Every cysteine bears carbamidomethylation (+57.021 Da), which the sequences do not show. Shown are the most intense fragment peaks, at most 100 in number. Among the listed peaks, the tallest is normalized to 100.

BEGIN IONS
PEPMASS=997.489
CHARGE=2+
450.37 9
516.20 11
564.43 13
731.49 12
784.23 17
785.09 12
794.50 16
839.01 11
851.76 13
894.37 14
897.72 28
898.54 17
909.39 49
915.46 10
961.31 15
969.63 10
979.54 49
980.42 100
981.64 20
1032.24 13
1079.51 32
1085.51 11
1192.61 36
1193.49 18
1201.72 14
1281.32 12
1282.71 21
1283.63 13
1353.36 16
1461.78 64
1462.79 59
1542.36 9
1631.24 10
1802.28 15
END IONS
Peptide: TSENTPTALVADTEEFLR (99%)
Mods: none; Molecular formula: C85H136N22O33; Calculated monoisotopic mass: 1992.9640 Da; Matched intensity: 60%; Measured neutral mass: 1992.963 Da; Order not fixed by the main ion series: T1-E3, N4-T5, P6-A8, T13-E14, E15-R18
What each peak is:
b5-NH3 516.20
y4 564.43
y13(2+) or b7 731.49
b8-H2O 784.23
y6 794.50
y15(2+) 839.01
y7 909.39
b9 915.46
y8 980.42
y9 1079.51
b11 1085.51
y10 1192.61
y10 isotope 1193.49
y13 1461.78
y13 isotope 1462.79

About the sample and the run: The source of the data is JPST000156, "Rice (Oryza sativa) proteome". The sample was sourced from Oryza sativa. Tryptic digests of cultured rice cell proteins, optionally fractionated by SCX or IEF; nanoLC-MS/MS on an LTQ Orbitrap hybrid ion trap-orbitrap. Sample conditions: material: undifferentiated cultured cells; extract: tryptic digest. Digestion was done with trypsin. Acquired on LTQ Orbitrap. Fragments were measured at unit resolution, so match them within 0.5 m/z.